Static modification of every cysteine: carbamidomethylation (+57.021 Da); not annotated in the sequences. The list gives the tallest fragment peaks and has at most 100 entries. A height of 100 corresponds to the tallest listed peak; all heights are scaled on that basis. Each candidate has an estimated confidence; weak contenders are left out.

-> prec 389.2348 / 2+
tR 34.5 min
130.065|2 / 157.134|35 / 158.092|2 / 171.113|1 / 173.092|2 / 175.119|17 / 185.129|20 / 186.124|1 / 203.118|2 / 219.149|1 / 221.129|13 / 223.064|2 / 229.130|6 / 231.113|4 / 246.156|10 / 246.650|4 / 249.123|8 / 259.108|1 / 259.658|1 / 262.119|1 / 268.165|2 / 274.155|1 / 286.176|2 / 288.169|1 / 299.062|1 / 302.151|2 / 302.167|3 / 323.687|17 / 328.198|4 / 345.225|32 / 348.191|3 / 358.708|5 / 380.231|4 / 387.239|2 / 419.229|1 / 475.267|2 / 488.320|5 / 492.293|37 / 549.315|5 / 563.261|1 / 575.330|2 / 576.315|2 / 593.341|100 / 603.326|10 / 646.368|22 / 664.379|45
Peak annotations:
175.119: y1 +R
246.156: y2 +A
345.225: y3 +V
492.293: y4 +F
246.650: y4(2+)
593.341: y5 +T
664.379: y6 +A
185.129: b2 +LA
286.176: b3 +T
158.092: y1-NH3
229.130: y2-NH3
328.198: y3-NH3
475.267: y4-NH3
575.330: y5-H2O
576.315: y5-NH3
288.169: y5-H2O(2+)
646.368: y6-H2O
323.687: y6-H2O(2+)
268.165: b3-H2O
157.134: a2
380.231: prec-H2O(2+)
171.113: internal-VA
173.092: internal-AT
221.129: internal-TF-CO
231.113: internal-TF-H2O
249.123: internal-TF
348.191: internal-TFV
419.229: internal-ATFV
Best candidate: LATFVAR (firm, 99%)
Mods: none; Cleavages seen: 6 of 6; Source protein: Malate dehydrogenase (mdh, Q3ZZJ7); Stretches of unproven order: none

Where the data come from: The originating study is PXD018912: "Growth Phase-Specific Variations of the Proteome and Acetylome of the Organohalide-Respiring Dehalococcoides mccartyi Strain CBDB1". Species of origin: Dehalococcoides mccartyi CBDB1. Recorded for this sample: strain: CBDB1; material: cells; medium: carbonate-buffered synthetic medium with acetate, hydrogen and 1,2,3-trichlorobenzene. Proteins were cut into peptides with trypsin.